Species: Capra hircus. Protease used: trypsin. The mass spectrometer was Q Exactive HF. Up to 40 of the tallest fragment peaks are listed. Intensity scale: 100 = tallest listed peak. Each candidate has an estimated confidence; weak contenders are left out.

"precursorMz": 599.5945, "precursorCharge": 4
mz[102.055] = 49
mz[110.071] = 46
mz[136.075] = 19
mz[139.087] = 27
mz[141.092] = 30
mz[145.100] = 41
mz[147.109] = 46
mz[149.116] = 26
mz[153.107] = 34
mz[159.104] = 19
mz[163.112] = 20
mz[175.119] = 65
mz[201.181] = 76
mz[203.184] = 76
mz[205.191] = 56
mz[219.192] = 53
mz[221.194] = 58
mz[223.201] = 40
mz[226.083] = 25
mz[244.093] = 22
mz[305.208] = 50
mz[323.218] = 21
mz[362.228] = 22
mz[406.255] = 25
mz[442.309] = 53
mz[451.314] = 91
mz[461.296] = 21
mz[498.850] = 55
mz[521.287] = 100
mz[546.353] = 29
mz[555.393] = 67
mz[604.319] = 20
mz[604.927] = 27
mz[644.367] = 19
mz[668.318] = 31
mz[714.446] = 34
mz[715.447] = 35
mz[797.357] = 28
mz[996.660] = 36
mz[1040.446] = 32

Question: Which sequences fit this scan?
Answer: (itraq8)-TDM(ox)ENEFVIIK(itraq8)K(itraq8) 99%

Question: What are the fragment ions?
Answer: 102.055: imm(E), 305.208: cleaved tag, 406.255: b1, 442.309: y2 2+, 451.314: y1, 498.850: y3 2+, 521.287: b2, 555.393: y4 2+, 604.319: b3-CH4SO, 604.927: y5 2+, 668.318: b3, 797.357: b4, 1040.446: b6